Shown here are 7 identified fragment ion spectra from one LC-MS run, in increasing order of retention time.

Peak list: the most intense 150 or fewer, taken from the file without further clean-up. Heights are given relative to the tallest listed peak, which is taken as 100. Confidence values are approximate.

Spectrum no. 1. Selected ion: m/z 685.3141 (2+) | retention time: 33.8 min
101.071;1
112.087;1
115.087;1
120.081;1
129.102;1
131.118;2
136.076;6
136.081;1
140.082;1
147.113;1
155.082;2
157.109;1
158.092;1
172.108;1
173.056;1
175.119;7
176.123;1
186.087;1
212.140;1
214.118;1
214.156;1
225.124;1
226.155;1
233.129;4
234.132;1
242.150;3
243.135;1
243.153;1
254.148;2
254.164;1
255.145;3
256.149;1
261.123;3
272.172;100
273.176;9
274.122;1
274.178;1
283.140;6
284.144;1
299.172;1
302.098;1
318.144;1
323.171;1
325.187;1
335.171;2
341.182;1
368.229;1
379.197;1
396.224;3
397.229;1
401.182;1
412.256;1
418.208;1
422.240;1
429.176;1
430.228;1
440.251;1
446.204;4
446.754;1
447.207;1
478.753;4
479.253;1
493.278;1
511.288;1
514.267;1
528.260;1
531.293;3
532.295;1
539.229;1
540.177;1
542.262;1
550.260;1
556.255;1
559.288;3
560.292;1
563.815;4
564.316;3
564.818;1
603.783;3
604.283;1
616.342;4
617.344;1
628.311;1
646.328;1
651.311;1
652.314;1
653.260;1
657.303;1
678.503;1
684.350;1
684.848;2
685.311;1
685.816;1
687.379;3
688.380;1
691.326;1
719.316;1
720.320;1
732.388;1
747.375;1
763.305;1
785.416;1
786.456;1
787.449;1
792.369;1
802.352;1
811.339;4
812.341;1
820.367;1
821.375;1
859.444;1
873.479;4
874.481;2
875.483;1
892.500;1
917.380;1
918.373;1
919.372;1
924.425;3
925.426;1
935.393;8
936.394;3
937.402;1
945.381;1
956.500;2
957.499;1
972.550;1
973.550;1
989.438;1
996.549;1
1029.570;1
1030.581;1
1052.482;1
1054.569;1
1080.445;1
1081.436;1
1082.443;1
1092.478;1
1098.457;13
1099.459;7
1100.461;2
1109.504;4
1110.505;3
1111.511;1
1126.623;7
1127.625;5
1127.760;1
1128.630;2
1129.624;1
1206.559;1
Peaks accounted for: 175.119 y1 +R; 272.172 y2 +P; 550.260 y4 +YD; 651.311 y5 +T; 811.339 y6 +C(cam); 924.425 y7 +L; 1052.482 y8 +Q; 1109.504 y9 +G; 1206.559 y10 +P; 603.783 y10++; 261.123 b2 +YP; 318.144 b3 +G; 446.204 b4 +Q; 559.288 b5 +L; 719.316 b6 +C(cam); 820.367 b7 +T; 1098.457 b9 +YD; 157.109 y1-H2O; 158.092 y1-NH3; 254.164 y2-H2O; 255.145 y2-NH3; 1092.478 y9-NH3; 429.176 b4-NH3; 542.262 b5-NH3; 802.352 b7-H2O; 1080.445 b9-H2O; 1081.436 b9-NH3; 233.129 a2; 418.208 a4; 531.293 a5; 691.326 a6; 792.369 a7; 685.311 prec++; 155.082 internal PG; 186.087 internal GQ; 274.122 internal LC(cam); 283.140 internal PGQ; 299.172 internal GQL; 540.177 internal C(cam)TYD; 556.255 internal PGQLC(cam); 657.303 internal PGQLC(cam)T; 101.071 immonium Q; 112.087 immonium R-NH3; 136.076 immonium Y; 176.123 y1 isotope; 234.132 a2 isotope; 256.149 y2-NH3 isotope; 273.176 y2 isotope; 274.178 y2 2nd isotope; 284.144 internal PGQ isotope; 447.207 b4 isotope; 532.295 a5 isotope; 560.292 b5 isotope; 604.283 y10++ isotope; 652.314 y5 isotope; 685.816 prec++ isotope; 720.320 b6 isotope; 812.341 y6 isotope; 821.375 b7 isotope; 925.426 y7 isotope; 1082.443 b9-NH3 isotope; 1099.459 b9 isotope; 1100.461 b9 2nd isotope; 1110.505 y9 isotope; 1111.511 y9 2nd isotope
Candidates, best first:
* YPGQLC(cam)TYDPR	0.99
Likely co-fragmented peptide: IQPGVSVAPGSSIR, 2+, precursor 684.38. Ions: 242.150 b2; 396.224 b4; 616.342 y6; 687.379 y7; 873.479 y9; 972.550 y10; 1029.570 y11; 1126.623 y12

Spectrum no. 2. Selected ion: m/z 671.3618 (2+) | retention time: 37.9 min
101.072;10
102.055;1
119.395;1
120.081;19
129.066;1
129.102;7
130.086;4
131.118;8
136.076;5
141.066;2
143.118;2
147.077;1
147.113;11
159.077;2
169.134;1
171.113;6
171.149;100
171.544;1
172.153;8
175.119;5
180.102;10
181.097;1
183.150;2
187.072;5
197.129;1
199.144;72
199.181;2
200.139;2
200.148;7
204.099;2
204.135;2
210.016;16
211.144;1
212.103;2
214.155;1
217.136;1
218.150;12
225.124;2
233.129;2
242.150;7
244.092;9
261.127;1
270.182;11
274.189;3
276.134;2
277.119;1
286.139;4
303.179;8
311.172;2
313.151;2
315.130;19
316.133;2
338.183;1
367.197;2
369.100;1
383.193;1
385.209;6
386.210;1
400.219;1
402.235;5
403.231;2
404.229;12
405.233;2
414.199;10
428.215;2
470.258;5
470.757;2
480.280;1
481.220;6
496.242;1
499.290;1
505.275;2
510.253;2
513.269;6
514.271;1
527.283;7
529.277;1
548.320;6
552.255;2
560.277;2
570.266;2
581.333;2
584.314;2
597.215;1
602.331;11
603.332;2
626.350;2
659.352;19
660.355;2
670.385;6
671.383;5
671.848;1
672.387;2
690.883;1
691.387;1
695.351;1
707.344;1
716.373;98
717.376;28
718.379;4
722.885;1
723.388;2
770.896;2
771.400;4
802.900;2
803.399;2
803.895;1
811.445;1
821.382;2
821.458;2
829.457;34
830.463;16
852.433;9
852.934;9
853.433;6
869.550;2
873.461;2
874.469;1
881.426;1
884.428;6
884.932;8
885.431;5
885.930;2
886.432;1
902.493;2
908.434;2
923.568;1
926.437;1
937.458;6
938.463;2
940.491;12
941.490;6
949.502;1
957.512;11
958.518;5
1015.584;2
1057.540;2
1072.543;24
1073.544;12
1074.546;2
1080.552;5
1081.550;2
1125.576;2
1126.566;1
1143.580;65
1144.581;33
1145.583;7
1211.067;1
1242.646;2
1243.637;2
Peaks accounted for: 147.113 y1 +K; 218.150 y2 +A; 404.229 y3 +W; 505.275 y4 +T; 602.331 y5 +P; 659.352 y6 +G; 716.373 y7 +G; 829.457 y8 +I; 957.512 y9 +Q; 1072.543 y10 +D; 1143.580 y11 +A; 1242.646 y12 +V; 199.144 b2 +VV; 270.182 b3 +A; 385.209 b4 +D; 513.269 b5 +Q; 626.350 b6 +I; 129.102 y1-H2O; 130.086 y1-NH3; 200.139 y2-H2O; 584.314 y5-H2O; 811.445 y8-H2O; 940.491 y9-NH3; 470.258 y9-H2O++; 1125.576 y11-H2O; 367.197 b4-H2O; 496.242 b5-NH3; 171.149 a2; 143.118 internal VA-CO; 159.077 internal AD-CO; 171.113 internal VA; 187.072 internal AD; 212.103 internal GGP; 214.155 internal QI-CO; 242.150 internal QI; 244.092 internal DQ; 286.139 internal VAD; 313.151 internal GGPT; 315.130 internal ADQ; 414.199 internal VADQ; 428.215 internal ADQI; 101.072 immonium Q; 172.153 a2 isotope; 200.148 b2 isotope; 316.133 internal ADQ isotope; 386.210 b4 isotope; 405.233 y3 isotope; 470.757 y9-H2O++ isotope; 514.271 b5 isotope; 603.332 y5 isotope; 660.355 y6 isotope; 717.376 y7 isotope; 718.379 y7 2nd isotope; 830.463 y8 isotope; 941.490 y9-NH3 isotope; 958.518 y9 isotope; 1073.544 y10 isotope; 1074.546 y10 2nd isotope; 1144.581 y11 isotope; 1145.583 y11 2nd isotope
Candidates, best first:
* VVADQIGGPTWAK	0.99

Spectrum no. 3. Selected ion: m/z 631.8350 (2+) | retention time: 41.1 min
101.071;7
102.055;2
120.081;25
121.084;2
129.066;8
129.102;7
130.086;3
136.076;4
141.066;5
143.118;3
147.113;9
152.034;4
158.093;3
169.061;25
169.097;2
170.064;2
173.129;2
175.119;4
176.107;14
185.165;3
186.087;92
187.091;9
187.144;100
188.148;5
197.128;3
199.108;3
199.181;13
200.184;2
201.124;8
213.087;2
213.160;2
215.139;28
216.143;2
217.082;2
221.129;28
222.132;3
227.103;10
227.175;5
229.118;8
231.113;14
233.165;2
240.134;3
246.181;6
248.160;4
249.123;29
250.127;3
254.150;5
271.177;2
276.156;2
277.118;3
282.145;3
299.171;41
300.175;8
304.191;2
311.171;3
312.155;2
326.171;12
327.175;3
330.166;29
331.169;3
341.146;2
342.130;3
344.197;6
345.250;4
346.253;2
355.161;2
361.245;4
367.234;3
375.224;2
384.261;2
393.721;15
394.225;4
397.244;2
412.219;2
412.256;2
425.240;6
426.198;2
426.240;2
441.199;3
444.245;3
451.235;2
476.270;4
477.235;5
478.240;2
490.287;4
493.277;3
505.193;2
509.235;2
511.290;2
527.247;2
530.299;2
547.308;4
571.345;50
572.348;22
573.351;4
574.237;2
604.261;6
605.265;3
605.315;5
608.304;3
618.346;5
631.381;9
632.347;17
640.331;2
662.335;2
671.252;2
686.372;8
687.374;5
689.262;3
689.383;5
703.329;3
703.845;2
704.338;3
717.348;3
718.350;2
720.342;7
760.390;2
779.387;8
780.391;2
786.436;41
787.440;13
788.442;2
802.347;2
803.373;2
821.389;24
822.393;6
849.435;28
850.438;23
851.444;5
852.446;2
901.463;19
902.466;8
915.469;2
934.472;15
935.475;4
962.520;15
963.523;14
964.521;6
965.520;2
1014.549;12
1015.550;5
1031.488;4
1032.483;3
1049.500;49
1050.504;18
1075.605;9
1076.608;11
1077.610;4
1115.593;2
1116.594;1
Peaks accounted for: 147.113 y1 +K; 276.156 y2 +E; 375.224 y3 +V; 476.270 y4 +T; 547.308 y5 +A; 618.346 y6 +A; 689.383 y7 +A; 786.436 y8 +P; 393.721 y8++; 901.463 y9 +D; 451.235 y9++; 1014.549 y10 +I; 1115.593 y11 +T; 249.123 b2 +FT; 477.235 b4 +ID; 129.102 y1-H2O; 130.086 y1-NH3; 231.113 b2-H2O; 344.197 b3-H2O; 221.129 a2; 240.134 internal PAA; 311.171 internal PAAA; 326.171 internal IDP; 355.161 internal DPAA; 412.219 internal PAAAT; 511.290 internal PAAATV; 102.055 immonium E; 120.081 immonium F; 121.084 immonium F isotope; 222.132 a2 isotope; 250.127 b2 isotope; 327.175 internal IDP isotope; 394.225 y8++ isotope; 478.240 b4 isotope; 787.440 y8 isotope; 788.442 y8 2nd isotope; 902.466 y9 isotope; 1015.550 y10 isotope; 1116.594 y11 isotope
Candidates, best first:
* FTIDPAAATVEK	0.99
Likely co-fragmented peptide: TLDLTDDELTK, 2+, precursor 632.32. Ions: 215.139 b2; 248.160 y2; 330.166 b3; 361.245 y3; 490.287 y4; 605.315 y5; 720.342 y6; 821.389 y7; 934.472 y8; 1049.500 y9

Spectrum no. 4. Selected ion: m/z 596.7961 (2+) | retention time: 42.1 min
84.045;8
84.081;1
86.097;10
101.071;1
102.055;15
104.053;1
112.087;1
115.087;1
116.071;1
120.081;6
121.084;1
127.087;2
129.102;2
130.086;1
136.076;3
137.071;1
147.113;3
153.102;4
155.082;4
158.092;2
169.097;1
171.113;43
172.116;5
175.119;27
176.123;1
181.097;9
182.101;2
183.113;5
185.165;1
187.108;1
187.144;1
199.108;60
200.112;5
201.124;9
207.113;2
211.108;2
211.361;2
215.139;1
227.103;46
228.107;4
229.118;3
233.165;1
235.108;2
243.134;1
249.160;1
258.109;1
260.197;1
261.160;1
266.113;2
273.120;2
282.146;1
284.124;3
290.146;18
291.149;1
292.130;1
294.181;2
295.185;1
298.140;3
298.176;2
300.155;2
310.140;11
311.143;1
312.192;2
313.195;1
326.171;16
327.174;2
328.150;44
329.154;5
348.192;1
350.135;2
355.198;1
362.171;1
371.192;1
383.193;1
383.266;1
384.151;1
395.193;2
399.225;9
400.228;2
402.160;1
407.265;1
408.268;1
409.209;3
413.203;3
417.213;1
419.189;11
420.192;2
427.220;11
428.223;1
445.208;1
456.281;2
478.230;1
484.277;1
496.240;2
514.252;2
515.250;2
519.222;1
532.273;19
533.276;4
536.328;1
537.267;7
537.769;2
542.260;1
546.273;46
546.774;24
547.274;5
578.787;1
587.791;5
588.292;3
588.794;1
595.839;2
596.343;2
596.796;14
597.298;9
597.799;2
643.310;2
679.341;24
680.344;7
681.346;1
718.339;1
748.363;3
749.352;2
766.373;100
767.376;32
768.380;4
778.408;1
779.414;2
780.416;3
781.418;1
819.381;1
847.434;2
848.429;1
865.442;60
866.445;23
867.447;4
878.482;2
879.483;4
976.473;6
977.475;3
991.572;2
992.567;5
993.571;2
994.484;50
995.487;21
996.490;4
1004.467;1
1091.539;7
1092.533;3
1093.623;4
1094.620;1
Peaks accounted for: 175.119 y1 +R; 290.146 y2 +D; 419.189 y3 +E; 532.273 y4 +L; 679.341 y5 +F; 766.373 y6 +S; 865.442 y7 +V; 994.484 y8 +E; 1091.539 y9 +P; 546.273 y9++; 199.108 b2 +TP; 328.150 b3 +E; 427.220 b4 +V; 514.252 b5 +S; 158.092 y1-NH3; 273.120 y2-NH3; 402.160 y3-NH3; 748.363 y6-H2O; 749.352 y6-NH3; 847.434 y7-H2O; 976.473 y8-H2O; 537.267 y9-H2O++; 181.097 b2-H2O; 310.140 b3-H2O; 409.209 b4-H2O; 496.240 b5-H2O; 643.310 b6-H2O; 171.113 a2; 300.155 a3; 399.225 a4; 587.791 prec-H2O++; 596.796 prec++; 169.097 internal VS-H2O; 187.108 internal VS; 201.124 internal EV-CO; 207.113 internal SF-CO; 211.108 internal EV-H2O; 215.139 internal LE-CO; 227.103 internal PE; 229.118 internal EV; 233.165 internal FL-CO; 235.108 internal SF; 243.134 internal LE; 261.160 internal FL; 326.171 internal PEV; 348.192 internal SFL; 413.203 internal PEVS; 84.045 immonium E-H2O; 86.097 immonium L/I; 102.055 immonium E; 112.087 immonium R-NH3; 120.081 immonium F; 121.084 immonium F isotope; 172.116 a2 isotope; 176.123 y1 isotope; 182.101 b2-H2O isotope; 200.112 b2 isotope; 228.107 internal PE isotope; 291.149 y2 isotope; 311.143 b3-H2O isotope; 327.174 internal PEV isotope; 329.154 b3 isotope; 400.228 a4 isotope; 420.192 y3 isotope; 428.223 b4 isotope; 533.276 y4 isotope; 537.769 y9-H2O++ isotope; 546.774 y9++ isotope; 547.274 y9++ 2nd isotope; 588.292 prec-H2O++ isotope; 588.794 prec-H2O++ 2nd isotope; 597.298 prec++ isotope; 597.799 prec++ 2nd isotope; 680.344 y5 isotope; 681.346 y5 2nd isotope; 767.376 y6 isotope; 768.380 y6 2nd isotope; 866.445 y7 isotope; 867.447 y7 2nd isotope; 977.475 y8-H2O isotope; 995.487 y8 isotope; 996.490 y8 2nd isotope; 1092.533 y9 isotope
Candidates, best first:
* TPEVSFLEDR	0.99

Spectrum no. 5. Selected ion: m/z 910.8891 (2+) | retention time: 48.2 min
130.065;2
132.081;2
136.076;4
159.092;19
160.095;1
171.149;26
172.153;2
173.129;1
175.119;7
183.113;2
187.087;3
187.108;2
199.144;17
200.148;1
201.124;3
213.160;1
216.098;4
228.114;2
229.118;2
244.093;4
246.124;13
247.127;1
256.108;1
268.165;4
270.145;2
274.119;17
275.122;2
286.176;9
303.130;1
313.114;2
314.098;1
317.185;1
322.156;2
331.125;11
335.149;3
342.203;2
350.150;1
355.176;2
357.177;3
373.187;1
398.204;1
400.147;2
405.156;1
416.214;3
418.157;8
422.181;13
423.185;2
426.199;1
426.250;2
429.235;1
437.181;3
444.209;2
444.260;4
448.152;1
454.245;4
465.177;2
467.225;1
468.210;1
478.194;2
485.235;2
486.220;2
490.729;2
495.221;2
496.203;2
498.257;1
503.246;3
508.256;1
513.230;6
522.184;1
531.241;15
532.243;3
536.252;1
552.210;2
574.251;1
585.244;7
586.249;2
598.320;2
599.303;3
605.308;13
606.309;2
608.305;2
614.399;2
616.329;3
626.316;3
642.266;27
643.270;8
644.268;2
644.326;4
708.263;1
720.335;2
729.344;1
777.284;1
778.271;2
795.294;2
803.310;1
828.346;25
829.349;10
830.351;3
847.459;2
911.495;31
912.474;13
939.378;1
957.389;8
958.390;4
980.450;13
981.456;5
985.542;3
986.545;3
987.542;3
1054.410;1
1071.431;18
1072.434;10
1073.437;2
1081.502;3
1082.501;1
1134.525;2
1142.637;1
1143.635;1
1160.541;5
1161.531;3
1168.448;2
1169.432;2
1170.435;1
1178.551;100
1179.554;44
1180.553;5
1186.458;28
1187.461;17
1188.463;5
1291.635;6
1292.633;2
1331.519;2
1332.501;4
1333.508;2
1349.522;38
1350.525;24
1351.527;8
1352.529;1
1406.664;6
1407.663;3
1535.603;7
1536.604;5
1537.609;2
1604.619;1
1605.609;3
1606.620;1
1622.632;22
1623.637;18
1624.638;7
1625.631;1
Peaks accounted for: 175.119 y1 +R; 335.149 y2 +C(cam); 422.181 y3 +S; 585.244 y4 +Y; 642.266 y5 +G; 828.346 y6 +W; 957.389 y7 +E; 1071.431 y8 +N; 1186.458 y9 +D; 1349.522 y10 +Y; 1535.603 y11 +W; 1622.632 y12 +S; 199.144 b2 +VV; 286.176 b3 +S; 405.156 y3-NH3; 939.378 y7-H2O; 1054.410 y8-NH3; 1168.448 y9-H2O; 1169.432 y9-NH3; 1331.519 y10-H2O; 1332.501 y10-NH3; 1604.619 y12-H2O; 1605.609 y12-NH3; 803.310 y12-NH3++; 268.165 b3-H2O; 454.245 b4-H2O; 171.149 a2; 187.108 internal VS; 216.098 internal NE-CO; 244.093 internal NE; 246.124 internal SW-CO; 256.108 internal SW-H2O; 274.119 internal SW; 322.156 internal WY-CO; 350.150 internal WY; 355.176 internal VSW-H2O; 373.187 internal VSW; 437.181 internal SWY; 465.177 internal WYD; 522.184 internal YDNE; 536.252 internal VSWY; 552.210 internal SWYD; 136.076 immonium Y; 159.092 immonium W; 160.095 immonium W isotope; 172.153 a2 isotope; 200.148 b2 isotope; 247.127 internal SW-CO isotope; 275.122 internal SW isotope; 423.185 y3 isotope; 586.249 y4 isotope; 643.270 y5 isotope; 644.268 y5 2nd isotope; 829.349 y6 isotope; 830.351 y6 2nd isotope; 958.390 y7 isotope; 1072.434 y8 isotope; 1073.437 y8 2nd isotope; 1170.435 y9-NH3 isotope; 1187.461 y9 isotope; 1188.463 y9 2nd isotope; 1333.508 y10-NH3 isotope; 1350.525 y10 isotope; 1351.527 y10 2nd isotope; 1352.529 y10 3rd isotope; 1536.604 y11 isotope; 1537.609 y11 2nd isotope; 1606.620 y12-NH3 isotope; 1623.637 y12 isotope; 1624.638 y12 2nd isotope; 1625.631 y12 3rd isotope
Candidates, best first:
* VVSWYDNEWGYSC(cam)R	0.99

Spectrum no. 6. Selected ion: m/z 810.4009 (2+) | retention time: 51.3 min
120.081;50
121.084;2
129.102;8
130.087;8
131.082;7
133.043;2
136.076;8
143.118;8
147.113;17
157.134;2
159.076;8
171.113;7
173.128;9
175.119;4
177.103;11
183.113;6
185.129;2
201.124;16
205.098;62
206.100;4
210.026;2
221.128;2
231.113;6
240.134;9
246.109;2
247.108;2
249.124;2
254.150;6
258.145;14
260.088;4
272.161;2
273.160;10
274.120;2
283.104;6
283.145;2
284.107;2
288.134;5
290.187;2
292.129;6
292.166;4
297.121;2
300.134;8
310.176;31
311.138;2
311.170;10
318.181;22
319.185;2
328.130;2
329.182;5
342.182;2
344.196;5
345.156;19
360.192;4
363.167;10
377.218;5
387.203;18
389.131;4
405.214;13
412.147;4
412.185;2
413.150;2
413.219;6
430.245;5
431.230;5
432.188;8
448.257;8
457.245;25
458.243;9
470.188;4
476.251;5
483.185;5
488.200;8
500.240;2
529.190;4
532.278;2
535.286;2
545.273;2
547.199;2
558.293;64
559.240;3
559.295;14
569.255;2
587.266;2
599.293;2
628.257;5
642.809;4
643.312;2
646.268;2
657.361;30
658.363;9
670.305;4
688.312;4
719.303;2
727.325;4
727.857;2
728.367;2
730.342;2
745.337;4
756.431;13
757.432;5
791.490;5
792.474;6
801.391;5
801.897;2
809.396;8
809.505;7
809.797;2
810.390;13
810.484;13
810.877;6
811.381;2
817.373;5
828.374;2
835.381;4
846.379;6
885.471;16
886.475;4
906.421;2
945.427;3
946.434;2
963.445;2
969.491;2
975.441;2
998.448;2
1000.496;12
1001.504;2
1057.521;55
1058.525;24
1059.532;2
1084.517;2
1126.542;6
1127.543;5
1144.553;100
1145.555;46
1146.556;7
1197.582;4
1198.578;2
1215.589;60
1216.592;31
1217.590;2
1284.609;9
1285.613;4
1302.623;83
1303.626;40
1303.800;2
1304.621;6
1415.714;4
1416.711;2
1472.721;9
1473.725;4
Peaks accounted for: 147.113 y1 +K; 310.176 y2 +Y; 457.245 y3 +F; 558.293 y4 +T; 657.361 y5 +V; 756.431 y6 +V; 885.471 y7 +E; 1000.496 y8 +D; 1057.521 y9 +G; 1144.553 y10 +S; 1215.589 y11 +A; 1302.623 y12 +S; 1415.714 y13 +L; 1472.721 y14 +G; 205.098 b2 +FG; 318.181 b3 +L; 405.214 b4 +S; 476.251 b5 +A; 963.445 b10; 129.102 y1-H2O; 130.087 y1-NH3; 292.166 y2-H2O; 1126.542 y10-H2O; 1197.582 y11-H2O; 599.293 y11-H2O++; 1284.609 y12-H2O; 642.809 y12-H2O++; 727.857 y14-H2O++; 387.203 b4-H2O; 545.273 b6-H2O; 945.427 b10-H2O; 177.103 a2; 290.187 a3; 377.218 a4; 448.257 a5; 801.391 prec-H2O++; 131.082 internal SA-CO; 143.118 internal GL-CO; 159.076 internal SA; 171.113 internal GL; 173.128 internal LS-CO; 183.113 internal LS-H2O; 201.124 internal LS; 221.128 internal TF-CO; 231.113 internal TF-H2O; 240.134 internal GLS-H2O; 246.109 internal SAS; 249.124 internal TF; 254.150 internal LSA-H2O; 258.145 internal GLS; 260.088 internal SGD; 272.161 internal LSA; 283.145 internal FY-CO; 311.138 internal FY; 329.182 internal GLSA; 389.131 internal SGDE; 412.185 internal TFY; 120.081 immonium F; 136.076 immonium Y; 121.084 immonium F isotope; 206.100 b2 isotope; 319.185 b3 isotope; 559.295 y4 isotope; 643.312 y12-H2O++ isotope; 658.363 y5 isotope; 757.432 y6 isotope; 801.897 prec-H2O++ isotope; 886.475 y7 isotope; 946.434 b10-H2O isotope; 1001.504 y8 isotope; 1058.525 y9 isotope; 1059.532 y9 2nd isotope; 1127.543 y10-H2O isotope; 1145.555 y10 isotope; 1146.556 y10 2nd isotope; 1198.578 y11-H2O isotope; 1216.592 y11 isotope; 1217.590 y11 2nd isotope; 1285.613 y12-H2O isotope; 1303.626 y12 isotope; 1304.621 y12 2nd isotope; 1416.711 y13 isotope; 1473.725 y14 isotope
Candidates, best first:
* FGLSASGDEVVTFYK	0.99

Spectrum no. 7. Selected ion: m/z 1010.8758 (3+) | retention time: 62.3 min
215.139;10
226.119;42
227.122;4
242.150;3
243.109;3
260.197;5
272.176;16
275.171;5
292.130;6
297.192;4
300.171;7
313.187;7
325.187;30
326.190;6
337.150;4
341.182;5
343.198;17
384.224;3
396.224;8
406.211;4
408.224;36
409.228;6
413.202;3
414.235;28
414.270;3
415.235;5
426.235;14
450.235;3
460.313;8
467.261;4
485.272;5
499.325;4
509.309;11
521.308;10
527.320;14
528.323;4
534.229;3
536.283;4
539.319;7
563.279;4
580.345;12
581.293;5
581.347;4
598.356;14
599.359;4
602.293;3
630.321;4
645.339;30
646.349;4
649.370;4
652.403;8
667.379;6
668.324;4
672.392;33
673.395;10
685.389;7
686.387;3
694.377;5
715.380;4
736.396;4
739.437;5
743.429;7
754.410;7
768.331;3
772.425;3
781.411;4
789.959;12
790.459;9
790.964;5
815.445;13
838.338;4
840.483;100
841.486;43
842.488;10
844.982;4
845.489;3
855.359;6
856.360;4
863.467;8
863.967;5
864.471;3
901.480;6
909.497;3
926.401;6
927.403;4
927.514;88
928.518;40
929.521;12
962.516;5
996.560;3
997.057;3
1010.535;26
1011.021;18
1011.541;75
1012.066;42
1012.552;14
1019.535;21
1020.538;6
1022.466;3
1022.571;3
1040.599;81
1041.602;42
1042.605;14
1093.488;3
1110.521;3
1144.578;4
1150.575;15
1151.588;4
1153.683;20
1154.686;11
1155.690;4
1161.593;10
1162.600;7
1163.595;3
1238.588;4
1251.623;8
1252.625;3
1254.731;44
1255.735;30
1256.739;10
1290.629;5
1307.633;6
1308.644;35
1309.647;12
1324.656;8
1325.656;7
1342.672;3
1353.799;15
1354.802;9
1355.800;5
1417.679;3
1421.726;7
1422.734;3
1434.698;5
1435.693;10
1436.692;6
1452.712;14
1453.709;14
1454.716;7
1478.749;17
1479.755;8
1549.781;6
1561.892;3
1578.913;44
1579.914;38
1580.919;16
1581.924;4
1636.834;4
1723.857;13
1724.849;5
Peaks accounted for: 260.197 y2 +LK; 460.313 y4 +TV; 672.392 y6 +PD; 743.429 y7 +A; 840.483 y8 +P; 927.514 y9 +S; 1040.599 y10 +L; 1153.683 y11 +I; 1254.731 y12 +T; 1353.799 y13 +V; 1578.913 y15 +PQ; 789.959 y15++; 215.139 b2 +TI; 343.198 b3 +Q; 414.235 b4 +A; 527.320 b5 +L; 598.356 b6 +A; 685.389 b7 +S; 772.425 b8 +S; 1161.593 b11 +FNQ; 1324.656 b12 +Y; 1452.712 b13 +Q; 909.497 y9-H2O; 1561.892 y15-NH3; 844.982 y16-H2O++; 325.187 b3-H2O; 396.224 b4-H2O; 509.309 b5-H2O; 580.345 b6-H2O; 667.379 b7-H2O; 754.410 b8-H2O; 901.480 b9-H2O; 1307.633 b12-NH3; 1434.698 b13-H2O; 1435.693 b13-NH3; 499.325 a5; 226.119 internal QP; 242.150 internal IQ; 243.109 internal NQ; 292.130 internal QY; 313.187 internal IQA; 384.224 internal QALA; 413.202 internal PDTV; 426.235 internal PQVT; 534.229 internal NQYQ; 539.319 internal PQVTI; 581.293 internal PAPDTV; 652.403 internal PQVTIL; 227.122 internal QP isotope; 326.190 b3-H2O isotope; 415.235 b4 isotope; 528.323 b5 isotope; 581.347 b6-H2O isotope; 599.359 b6 isotope; 673.395 y6 isotope; 686.387 b7 isotope; 790.459 y15++ isotope; 790.964 y15++ 2nd isotope; 841.486 y8 isotope; 842.488 y8 2nd isotope; 845.489 y16-H2O++ isotope; 928.518 y9 isotope; 929.521 y9 2nd isotope; 1041.602 y10 isotope; 1042.605 y10 2nd isotope; 1154.686 y11 isotope; 1155.690 y11 2nd isotope; 1162.600 b11 isotope; 1163.595 b11 2nd isotope; 1255.735 y12 isotope; 1256.739 y12 2nd isotope; 1325.656 b12 isotope; 1354.802 y13 isotope; 1355.800 y13 2nd isotope; 1436.692 b13-NH3 isotope; 1453.709 b13 isotope; 1454.716 b13 2nd isotope; 1579.914 y15 isotope; 1580.919 y15 2nd isotope; 1581.924 y15 3rd isotope
Candidates, best first:
* TIQALASSFNQYQPQVTILSPAPDTVLK	0.99

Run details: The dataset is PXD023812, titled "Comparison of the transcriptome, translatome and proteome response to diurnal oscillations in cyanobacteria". The material is from Synechocystis sp. PCC 6803 substr. GT-I. Recorded for this sample: strain: PCC 6803 substrain GT-I; material: cells; medium: BG-11; setting: turbidostat photobioreactor, artificial day-night light regime, 7% CO2. Digestion: trypsin. Precursors were fragmented using HCD; instrument: Q Exactive HF.